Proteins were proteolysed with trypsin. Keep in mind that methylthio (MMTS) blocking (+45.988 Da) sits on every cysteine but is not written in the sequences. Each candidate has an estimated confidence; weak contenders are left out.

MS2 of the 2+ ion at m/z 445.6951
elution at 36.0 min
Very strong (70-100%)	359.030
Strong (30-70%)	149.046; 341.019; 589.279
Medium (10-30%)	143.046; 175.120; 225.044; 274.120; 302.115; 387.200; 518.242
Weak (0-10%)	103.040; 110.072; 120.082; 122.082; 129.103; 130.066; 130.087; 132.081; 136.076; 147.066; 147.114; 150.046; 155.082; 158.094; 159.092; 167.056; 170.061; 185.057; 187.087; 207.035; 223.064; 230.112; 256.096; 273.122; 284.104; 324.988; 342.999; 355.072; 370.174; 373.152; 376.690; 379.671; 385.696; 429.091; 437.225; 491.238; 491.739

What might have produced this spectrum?
#1 DWAMPDR (prob. 0.99)

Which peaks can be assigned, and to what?
y1 at 175.120 | y3 at 387.200 | y4 at 518.242 | y5 at 589.279 | b2 at 302.115 | b3 at 373.152 | y1-NH3 at 158.094 | y2-NH3 at 273.122 | y3-NH3 at 370.174 | y6-NH3^2 at 379.671 | b2-H2O at 284.104 | a2 at 274.120 | immonium W at 159.092

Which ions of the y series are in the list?
y1, y3, y4 and y5.

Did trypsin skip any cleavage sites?
It has none.

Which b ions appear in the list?
b2 and b3.

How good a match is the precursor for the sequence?
The theoretical value, m/z 445.6949, yields a relative error of +0.5 ppm.